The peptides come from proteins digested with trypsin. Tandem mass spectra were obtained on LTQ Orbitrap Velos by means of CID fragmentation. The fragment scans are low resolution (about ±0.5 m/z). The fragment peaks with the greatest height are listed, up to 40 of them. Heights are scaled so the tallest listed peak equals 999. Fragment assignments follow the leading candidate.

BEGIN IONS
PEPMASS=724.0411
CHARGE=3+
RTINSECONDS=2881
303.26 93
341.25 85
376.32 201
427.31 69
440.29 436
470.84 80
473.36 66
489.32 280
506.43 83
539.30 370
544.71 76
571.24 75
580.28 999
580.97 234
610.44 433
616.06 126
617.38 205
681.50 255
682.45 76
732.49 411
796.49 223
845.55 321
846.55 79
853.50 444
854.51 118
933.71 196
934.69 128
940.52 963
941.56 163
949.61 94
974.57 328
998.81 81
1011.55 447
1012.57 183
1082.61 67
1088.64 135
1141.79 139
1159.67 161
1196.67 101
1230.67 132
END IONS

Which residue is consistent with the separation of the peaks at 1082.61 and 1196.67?
Gap: 114.06 | Match: asparagine (N) | Residue mass: 114.04

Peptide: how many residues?
It contains 18 residues.

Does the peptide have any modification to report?
Reportable modification: yes; an iTRAQ 8-plex tag on the N-terminus.

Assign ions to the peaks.
y2 +QR = 303.26 | y3 +H = 440.29 | y4 +V = 539.30 | y5 +A = 610.44 | y6 +A = 681.50 | y6(2+) = 341.25 | y7 +D = 796.49 | y8 +G = 853.50 | y8(2+) = 427.31 | y9 +S = 940.52 | y9(2+) = 470.84 | y10 +A = 1011.55 | y10(2+) = 506.43 | y11 +A = 1082.61 | y12 +N = 1196.67 | b1 +(itraq8)-A = 376.32 | b2 +L = 489.32 | b3 +Q = 617.38 | b4 +D = 732.49 | b5 +L = 845.55 | b6 +E = 974.57 | b7 +N = 1088.64 | b8 +A = 1159.67 | b9 +A = 1230.67 | b9(2+) = 616.06 | b17(2+) = 998.81 | y6 M+1 = 682.45 | b5 M+1 = 846.55 | y8 M+1 = 854.51 | y9 M+1 = 941.56 | y10 M+1 = 1012.57

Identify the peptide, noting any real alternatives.
1. (itraq8)-ALQDLENAASGDAAVHQR | near certain

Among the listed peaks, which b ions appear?
b1, b2, b3, b4, b5, b6, b7, b8, b9 and b17.

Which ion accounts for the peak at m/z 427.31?
The peak at m/z 427.31 comes from y8(2+), that is, the last 8 residues (GDAAVHQR), charge 2+.